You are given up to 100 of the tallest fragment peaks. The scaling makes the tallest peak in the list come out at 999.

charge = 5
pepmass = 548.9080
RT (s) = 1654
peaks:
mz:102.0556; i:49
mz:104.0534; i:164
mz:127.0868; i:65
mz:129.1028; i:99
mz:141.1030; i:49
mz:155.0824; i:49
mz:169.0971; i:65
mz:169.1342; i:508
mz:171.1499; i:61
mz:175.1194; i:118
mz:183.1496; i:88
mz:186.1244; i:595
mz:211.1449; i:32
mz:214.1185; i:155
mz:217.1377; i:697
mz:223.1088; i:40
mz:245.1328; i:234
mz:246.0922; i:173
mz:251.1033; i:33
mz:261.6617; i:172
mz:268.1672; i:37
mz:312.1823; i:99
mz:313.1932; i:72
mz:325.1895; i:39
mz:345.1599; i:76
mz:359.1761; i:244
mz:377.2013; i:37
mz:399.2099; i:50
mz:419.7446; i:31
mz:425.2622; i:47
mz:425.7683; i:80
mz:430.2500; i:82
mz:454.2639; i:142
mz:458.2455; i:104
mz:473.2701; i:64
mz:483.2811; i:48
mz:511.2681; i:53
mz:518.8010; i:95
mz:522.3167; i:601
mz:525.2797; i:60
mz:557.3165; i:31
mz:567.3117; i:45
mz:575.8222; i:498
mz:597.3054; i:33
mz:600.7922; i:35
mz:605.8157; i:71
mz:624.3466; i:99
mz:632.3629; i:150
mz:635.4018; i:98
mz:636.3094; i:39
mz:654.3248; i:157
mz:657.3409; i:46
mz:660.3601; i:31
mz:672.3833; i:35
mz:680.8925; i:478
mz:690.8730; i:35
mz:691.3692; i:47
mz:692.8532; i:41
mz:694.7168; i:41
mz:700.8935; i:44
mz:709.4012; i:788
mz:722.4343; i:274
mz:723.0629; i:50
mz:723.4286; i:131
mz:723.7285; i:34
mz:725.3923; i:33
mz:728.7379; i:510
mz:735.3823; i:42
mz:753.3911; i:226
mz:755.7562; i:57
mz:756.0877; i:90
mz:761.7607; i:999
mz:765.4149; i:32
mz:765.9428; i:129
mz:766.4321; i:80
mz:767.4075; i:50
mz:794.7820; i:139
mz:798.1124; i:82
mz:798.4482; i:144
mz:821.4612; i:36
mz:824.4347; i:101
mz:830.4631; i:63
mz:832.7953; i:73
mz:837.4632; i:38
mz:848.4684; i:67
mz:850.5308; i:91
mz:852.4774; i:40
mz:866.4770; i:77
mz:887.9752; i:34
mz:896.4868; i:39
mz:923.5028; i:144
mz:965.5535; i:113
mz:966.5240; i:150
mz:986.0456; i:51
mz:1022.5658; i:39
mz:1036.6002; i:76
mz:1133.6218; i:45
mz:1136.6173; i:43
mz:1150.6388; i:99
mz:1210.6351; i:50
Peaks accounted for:
ion	m/z
y1 +R	175.1194
y2 +H	312.1823
y3 +I	425.2622
y4 +P	522.3167
y4^2	261.6617
y5 +L	635.4018
y6 +S	722.4343
y7 +K	850.5308
y7^2	425.7683
y8 +D	965.5535
y8^2	483.2811
y9 +A	1036.6002
y9^2	518.8010
y10 +N	1150.6388
y10^2	575.8222
y11^2 +I	632.3629
y12^2 +P	680.8925
y12^3	454.2639
y13^2 +G	709.4012
y13^3	473.2701
y14^2 +L	765.9428
y15^2 +E	830.4631
y16^2 +D	887.9752
y18^2 +PV	986.0456
y20^3 +GR	728.7379
y21^3 +V	761.7607
y22^3 +V	794.7820
y23^3 +N	832.7953
b2 +IM	245.1328
b3 +N	359.1761
b4 +V	458.2455
b5 +V	557.3165
b11	1210.6351
b11^2	605.8157
b13^2 +LG	690.8730
y10-17	1133.6218
y10-17^2	567.3117
y12-17^2	672.3833
y13-17^2	700.8935
y15-18^2	821.4612
b6-17	597.3054
a2	217.1377
a4	430.2500
int(GP-28)	127.0868
int(GP)	155.0824
int(PI-28)	183.1496
int(NV-28)	186.1244
int(PI)	211.1449
int(NV)	214.1185
int(MN)	246.0922
int(LGP)	268.1672
int(PIN)	325.1895
int(MNV)	345.1599
E immonium	102.0556
M immonium	104.0534
b13^2+i	691.3692
Best candidate: IMNVVGRPVDELGPINADKSLPIHR, almost certain
PTMs: none
Calculated monoisotopic mass: 2739.4854 Da
Mass error: +6.6 ppm
Bond coverage: 21 of 24
Order not fixed by the main ion series: I1-M2, G6-R7, P8-V9

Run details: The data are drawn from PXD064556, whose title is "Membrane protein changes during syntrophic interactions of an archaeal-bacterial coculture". The study's record names Nitratidesulfovibrio vulgaris str. Hildenborough and Methanococcus maripaludis S2. Recorded for this sample: material: whole cells; medium: CCMA medium, anaerobic, 37 °C; time: stationary phase. Digest: trypsin. Tandem mass spectra were obtained on Orbitrap Exploris 480 by means of HCD fragmentation.